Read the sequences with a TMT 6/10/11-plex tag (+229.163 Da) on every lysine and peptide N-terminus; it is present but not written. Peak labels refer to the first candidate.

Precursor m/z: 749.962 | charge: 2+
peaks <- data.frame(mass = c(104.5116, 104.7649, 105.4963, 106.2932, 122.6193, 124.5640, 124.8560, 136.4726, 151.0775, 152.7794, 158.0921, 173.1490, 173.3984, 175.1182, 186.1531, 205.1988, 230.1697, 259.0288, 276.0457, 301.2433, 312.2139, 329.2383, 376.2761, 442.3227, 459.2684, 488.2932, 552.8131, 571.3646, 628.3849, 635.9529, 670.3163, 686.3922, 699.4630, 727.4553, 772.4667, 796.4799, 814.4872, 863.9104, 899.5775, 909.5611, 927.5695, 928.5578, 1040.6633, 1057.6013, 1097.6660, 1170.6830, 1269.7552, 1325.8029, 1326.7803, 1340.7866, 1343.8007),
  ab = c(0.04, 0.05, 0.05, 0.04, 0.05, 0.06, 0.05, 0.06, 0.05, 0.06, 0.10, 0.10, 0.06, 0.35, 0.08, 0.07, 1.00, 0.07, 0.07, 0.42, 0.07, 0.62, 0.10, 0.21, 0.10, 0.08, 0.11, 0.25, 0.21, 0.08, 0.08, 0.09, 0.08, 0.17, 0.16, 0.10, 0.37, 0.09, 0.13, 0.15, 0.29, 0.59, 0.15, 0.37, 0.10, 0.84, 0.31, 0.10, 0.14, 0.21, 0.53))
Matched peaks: 175.1182 (y1), 459.2684 (y4), 772.4667 (y7), 928.5578 (y9), 1057.6013 (y10), 1170.6830 (y11), 329.2383 (b1), 442.3227 (b2), 571.3646 (b3), 628.3849 (b4), 727.4553 (b5), 814.4872 (b6), 927.5695 (b7), 1040.6633 (b8), 1097.6660 (b9), 158.0921 (y1-17), 796.4799 (b6-18), 909.5611 (b7-18), 301.2433 (a1), 699.4630 (a5), 899.5775 (a7), 230.1697 (tag ion)
Candidate: VLEGVSLLGQVR [confident]
Modifications: only the fixed ones | Elemental formula: C64[13C]4H120N17[15N]O19 | Calculated monoisotopic mass: 1497.9082 Da | Intensity explained: 70%

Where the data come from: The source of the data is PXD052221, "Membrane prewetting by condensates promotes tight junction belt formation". Species sampled: Canis lupus familiaris. The sample: strain: MDCK-II. The peptides come from proteins digested with trypsin. The mass spectrometer used for acquisition was Orbitrap Fusion Lumos.